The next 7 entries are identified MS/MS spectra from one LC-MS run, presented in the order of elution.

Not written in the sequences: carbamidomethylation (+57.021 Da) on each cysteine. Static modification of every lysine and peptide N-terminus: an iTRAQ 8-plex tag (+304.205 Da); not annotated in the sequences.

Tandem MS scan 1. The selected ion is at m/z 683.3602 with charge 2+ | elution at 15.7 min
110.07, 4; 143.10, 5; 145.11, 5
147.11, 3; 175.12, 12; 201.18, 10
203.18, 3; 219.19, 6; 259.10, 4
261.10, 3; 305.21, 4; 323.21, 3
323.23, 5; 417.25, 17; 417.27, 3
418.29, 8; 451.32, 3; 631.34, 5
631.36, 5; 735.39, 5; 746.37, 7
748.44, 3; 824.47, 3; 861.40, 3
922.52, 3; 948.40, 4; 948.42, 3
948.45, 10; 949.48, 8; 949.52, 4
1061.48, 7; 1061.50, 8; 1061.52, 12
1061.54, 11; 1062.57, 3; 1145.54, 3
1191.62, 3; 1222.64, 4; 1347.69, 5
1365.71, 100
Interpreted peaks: 175.12 (y1+ +R), 417.25 (y3+ +LE), 631.34 (y5+ +VD), 746.37 (y6+ +D), 861.40 (y7+ +D), 948.42 (y8+ +S), 418.29 (b1+ +L), 735.39 (b4+ +SDD), 949.48 (b6+ +VD), 1062.57 (b7+ +L), 1191.62 (b8+ +E), 1365.71 (precursor+), 305.21 (intact tag)
Match: LSDDVDLER
Estimated confidence: confident
PTMs: only the fixed ones | Elemental formula: C50[13C]7H96N15[15N]O22 | Theoretical neutral mass: 1364.7090 Da | Mass error: -2.3 ppm | Bond coverage: 7 of 8 | Protein match: Cell division cycle protein 48 (Ahy_A08g039356, A0A445BWH0) | Position in protein: 394-402 | Residues the ladder does not order: V5-D6

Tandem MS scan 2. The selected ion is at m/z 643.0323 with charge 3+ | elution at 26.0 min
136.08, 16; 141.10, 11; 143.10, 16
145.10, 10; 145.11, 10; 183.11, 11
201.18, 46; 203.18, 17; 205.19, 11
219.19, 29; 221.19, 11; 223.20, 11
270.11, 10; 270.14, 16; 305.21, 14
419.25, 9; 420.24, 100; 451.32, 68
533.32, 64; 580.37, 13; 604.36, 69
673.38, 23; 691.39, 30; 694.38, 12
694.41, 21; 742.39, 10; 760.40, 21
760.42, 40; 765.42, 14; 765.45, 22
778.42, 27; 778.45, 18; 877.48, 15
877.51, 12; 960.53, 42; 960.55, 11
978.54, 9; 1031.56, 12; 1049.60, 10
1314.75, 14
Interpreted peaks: 451.32 (y1+ +K), 580.37 (y2+ +E), 694.41 (y3+ +N), 765.45 (y4+ +A), 420.24 (b1+ +D), 533.32 (b2+ +I), 604.36 (b3+ +A), 691.39 (b4+ +S), 778.42 (b5+ +S), 877.48 (b6+ +V), 978.54 (b7+ +T), 1049.60 (b8+ +A), 673.38 (b4-H2O+), 760.42 (b5-H2O+), 960.53 (b7-H2O+), 1031.56 (b8-H2O+), 305.21 (intact tag)
Match: DIASSVTAIANEK
Estimated confidence: confident
PTMs: only the fixed ones | Elemental formula: C69[13C]14H143N21[15N]2O28 | Theoretical neutral mass: 1926.0883 Da | Mass error: -6.9 ppm | Bond coverage: 12 of 12 | Residues the ladder does not order: none

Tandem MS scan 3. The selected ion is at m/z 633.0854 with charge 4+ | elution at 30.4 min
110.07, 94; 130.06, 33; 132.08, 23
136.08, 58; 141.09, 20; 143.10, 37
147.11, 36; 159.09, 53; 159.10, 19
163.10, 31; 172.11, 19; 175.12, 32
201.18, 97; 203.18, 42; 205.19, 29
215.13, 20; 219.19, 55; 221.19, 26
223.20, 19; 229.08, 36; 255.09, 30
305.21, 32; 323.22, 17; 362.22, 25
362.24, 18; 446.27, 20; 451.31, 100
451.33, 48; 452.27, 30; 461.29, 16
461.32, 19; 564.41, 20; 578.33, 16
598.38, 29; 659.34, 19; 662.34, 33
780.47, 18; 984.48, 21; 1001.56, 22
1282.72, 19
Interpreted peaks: 175.12 (y1+ +R), 446.27 (y4+ +ALS), 662.34 (y6+ +SE), 461.29 (b2+ +GV), 215.13 (y4-NH3++), 110.07 (Imm-H), 305.21 (intact tag)
Match: GVESVLQHQLSQQESEALSR
Estimated confidence: fairly confident
PTMs: only the fixed ones | Elemental formula: C99[13C]7H177N32[15N]O38 | Theoretical neutral mass: 2528.3137 Da | Mass error: -0.5 ppm | Bond coverage: 4 of 19 | Residues the ladder does not order: G1-V2, E3-E14, S15-E16, A17-S19

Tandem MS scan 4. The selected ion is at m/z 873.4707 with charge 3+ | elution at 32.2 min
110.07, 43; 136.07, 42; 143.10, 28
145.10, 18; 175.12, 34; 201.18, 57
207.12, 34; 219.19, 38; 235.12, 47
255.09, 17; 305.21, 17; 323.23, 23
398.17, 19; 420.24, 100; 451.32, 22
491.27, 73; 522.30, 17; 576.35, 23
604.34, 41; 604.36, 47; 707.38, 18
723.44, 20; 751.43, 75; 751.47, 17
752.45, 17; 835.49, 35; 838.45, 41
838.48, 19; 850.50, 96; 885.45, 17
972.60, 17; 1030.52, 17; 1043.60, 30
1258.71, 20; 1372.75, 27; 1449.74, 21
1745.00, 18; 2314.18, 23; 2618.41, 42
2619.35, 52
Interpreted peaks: 175.12 (y1+ +R), 522.30 (y4+ +YAL), 835.49 (y7+ +SII), 1043.60 (y9+ +AH), 885.45 (y15++), 2314.18 (b18-NH3+), 2618.41 (precursor+), 110.07 (Imm-H), 136.07 (Imm-Y)
Match: NALFVPHYNTNAHSIIYALR
Estimated confidence: fairly confident
PTMs: only the fixed ones | Elemental formula: C114[13C]7H184N33[15N]O31 | Theoretical neutral mass: 2617.4072 Da | Mass error: -6.5 ppm | Bond coverage: 5 of 19 | Residues the ladder does not order: N1-V5, P6-N11, A12-H13, S14-I16, Y17-L19

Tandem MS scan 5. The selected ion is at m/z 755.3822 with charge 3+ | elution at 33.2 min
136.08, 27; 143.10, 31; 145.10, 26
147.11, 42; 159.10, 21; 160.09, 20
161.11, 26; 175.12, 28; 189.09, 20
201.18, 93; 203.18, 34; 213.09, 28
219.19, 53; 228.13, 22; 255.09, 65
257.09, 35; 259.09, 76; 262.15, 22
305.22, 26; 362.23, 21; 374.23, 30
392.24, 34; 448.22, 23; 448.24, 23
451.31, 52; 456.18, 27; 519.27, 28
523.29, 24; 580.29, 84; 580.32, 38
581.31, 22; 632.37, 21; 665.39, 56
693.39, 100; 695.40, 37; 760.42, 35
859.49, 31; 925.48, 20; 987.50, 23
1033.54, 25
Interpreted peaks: 175.12 (y1+ +R), 262.15 (y2+ +S), 448.22 (y3+ +W), 519.27 (y4+ +A), 632.37 (y5+ +L), 760.42 (y6+ +Q), 859.49 (y7+ +V), 392.24 (b1+ +S), 523.29 (b2+ +M), 580.32 (b3+ +G), 693.39 (b4+ +L), 1033.54 (b7+ +PDQ), 665.39 (a4+), 228.13 (int GAV), 305.22 (intact tag)
Match: SMGLPDQDEGAVQLAWSR
Estimated confidence: confident
PTMs: only the fixed ones | Elemental formula: C90[13C]7H154N27[15N]O32S | Theoretical neutral mass: 2263.1210 Da | Mass error: +1.7 ppm | Bond coverage: 12 of 17 | Protein match: Dienelactone hydrolase domain-containing protein (Ahy_B03g067178, A0A445A5Z7) | Position in protein: 245-262 | Residues the ladder does not order: P5-Q7, D8-A11

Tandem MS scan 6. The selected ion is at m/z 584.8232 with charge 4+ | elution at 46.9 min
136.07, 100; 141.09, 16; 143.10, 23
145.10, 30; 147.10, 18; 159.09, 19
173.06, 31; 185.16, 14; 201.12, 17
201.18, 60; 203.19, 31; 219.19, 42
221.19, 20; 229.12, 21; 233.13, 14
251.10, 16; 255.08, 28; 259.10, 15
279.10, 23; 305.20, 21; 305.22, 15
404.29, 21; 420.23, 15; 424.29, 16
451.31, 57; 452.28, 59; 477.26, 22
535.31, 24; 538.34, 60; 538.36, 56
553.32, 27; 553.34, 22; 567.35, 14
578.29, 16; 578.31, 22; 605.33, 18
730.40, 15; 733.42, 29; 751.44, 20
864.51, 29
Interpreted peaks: 451.31 (y1+ +K), 538.34 (y2+ +S), 452.28 (b1+ +F), 553.32 (b2+ +T), 864.51 (b5+ +PTL), 535.31 (b2-H2O+), 733.42 (b4-H2O+), 424.29 (a1+), 136.07 (Imm-Y)
Match: FTPTLVEVYDETVSK
Estimated confidence: fairly confident
PTMs: only the fixed ones | Elemental formula: C93[13C]14H170N22[15N]2O33 | Theoretical neutral mass: 2335.2773 Da | Mass error: -5.8 ppm | Bond coverage: 5 of 14 | Residues the ladder does not order: P3-L5, V6-V13

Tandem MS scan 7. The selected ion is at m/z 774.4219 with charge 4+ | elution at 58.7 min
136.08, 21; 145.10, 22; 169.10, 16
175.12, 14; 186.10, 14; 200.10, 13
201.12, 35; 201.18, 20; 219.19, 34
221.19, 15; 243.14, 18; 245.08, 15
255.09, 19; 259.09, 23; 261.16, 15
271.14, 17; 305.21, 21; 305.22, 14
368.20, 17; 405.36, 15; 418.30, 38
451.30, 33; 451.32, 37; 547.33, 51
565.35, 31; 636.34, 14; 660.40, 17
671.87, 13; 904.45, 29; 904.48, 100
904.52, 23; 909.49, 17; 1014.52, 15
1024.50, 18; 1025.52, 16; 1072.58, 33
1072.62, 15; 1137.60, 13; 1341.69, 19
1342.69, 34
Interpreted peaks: 451.32 (y1+ +K), 565.35 (y2+ +N), 909.49 (y5+ +ESQ), 1024.50 (y6+ +D), 1137.60 (y7+ +L), 418.30 (b1+ +I), 547.33 (b2+ +E), 660.40 (b3+ +I), 904.48 (b5+ +DE), 1072.58 (b7+ +PA), 1342.69 (b10+ +AQA), 305.21 (intact tag)
Match: IEIDEPAAQAIEFLILDESQNK
Estimated confidence: fairly confident
PTMs: only the fixed ones | Elemental formula: C124[13C]14H224N32[15N]2O45 | Theoretical neutral mass: 3093.6695 Da | Mass error: -3.6 ppm | Bond coverage: 11 of 21 | Protein match: Uncharacterized protein (Ahy_B03g062802, A0A444ZVR5) | Position in protein: 175-196 | Residues the ladder does not order: D4-E5, P6-A7, A8-A10, I11-I15, E18-Q20

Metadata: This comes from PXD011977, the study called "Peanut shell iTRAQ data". Species sampled: Arachis hypogaea. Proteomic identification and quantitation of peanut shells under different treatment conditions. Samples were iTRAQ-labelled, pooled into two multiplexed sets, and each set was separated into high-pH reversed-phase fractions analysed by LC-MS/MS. Sample details: run type: fraction series; material: shell; extract: high-pH reversed-phase peptide fraction; itraq channels: mixed treatment conditions. For digestion, trypsin was used. The instrument used was TripleTOF 5600.